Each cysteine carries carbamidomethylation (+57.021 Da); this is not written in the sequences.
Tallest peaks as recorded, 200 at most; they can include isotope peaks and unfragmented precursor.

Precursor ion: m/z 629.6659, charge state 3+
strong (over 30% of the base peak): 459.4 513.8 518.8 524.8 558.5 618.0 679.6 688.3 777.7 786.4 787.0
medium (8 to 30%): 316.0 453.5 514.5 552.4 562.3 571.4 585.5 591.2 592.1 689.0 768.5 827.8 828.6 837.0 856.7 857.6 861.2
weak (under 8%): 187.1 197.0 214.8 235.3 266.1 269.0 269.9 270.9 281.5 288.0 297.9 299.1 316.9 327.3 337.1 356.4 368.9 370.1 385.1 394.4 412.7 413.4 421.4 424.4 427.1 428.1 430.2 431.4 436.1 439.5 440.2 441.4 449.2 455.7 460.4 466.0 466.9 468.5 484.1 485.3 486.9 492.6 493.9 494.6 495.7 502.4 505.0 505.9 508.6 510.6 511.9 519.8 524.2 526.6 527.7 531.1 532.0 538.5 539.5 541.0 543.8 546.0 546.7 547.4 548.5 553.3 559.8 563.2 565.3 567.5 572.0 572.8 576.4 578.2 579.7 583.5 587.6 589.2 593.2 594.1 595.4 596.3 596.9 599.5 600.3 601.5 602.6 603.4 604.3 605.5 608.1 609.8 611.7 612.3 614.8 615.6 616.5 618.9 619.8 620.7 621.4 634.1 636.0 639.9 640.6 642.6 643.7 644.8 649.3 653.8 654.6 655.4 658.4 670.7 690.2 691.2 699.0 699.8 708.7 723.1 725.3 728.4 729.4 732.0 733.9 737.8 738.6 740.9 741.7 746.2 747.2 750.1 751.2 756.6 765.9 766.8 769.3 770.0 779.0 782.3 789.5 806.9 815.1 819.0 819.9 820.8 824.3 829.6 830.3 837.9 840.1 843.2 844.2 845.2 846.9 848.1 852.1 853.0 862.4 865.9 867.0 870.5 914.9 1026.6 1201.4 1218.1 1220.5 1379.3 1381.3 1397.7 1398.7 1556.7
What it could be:
1) AENPEQMLIDMVKAAVK, 0.90
Mods: none | Calculated mass: 1885.9642 Da | Error: +6.2 ppm | Matched intensity: 15% | Cleavages seen: 5 of 16 | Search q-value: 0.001 | Observed mass: 1885.976 Da
Annotation: b9++ at 513.8, y14++ at 787.0, b14++ at 786.4, b10++ at 571.4, b10-H2O++ at 562.3, y11++ at 609.8, y7-H2O at 728.4

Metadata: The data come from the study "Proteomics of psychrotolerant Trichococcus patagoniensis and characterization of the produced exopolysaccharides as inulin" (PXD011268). Sample species: Trichococcus patagoniensis. Experimental condition: strain: DSM 18806T; material: cells; treatment: growth at 0 °C; extract: French press lysate, in-gel tryptic digest; fraction: gel slice d. The protein sample was treated with trypsin for digestion. Measured on LTQ Orbitrap (CID). Fragment m/z values are accurate only to about 0.5.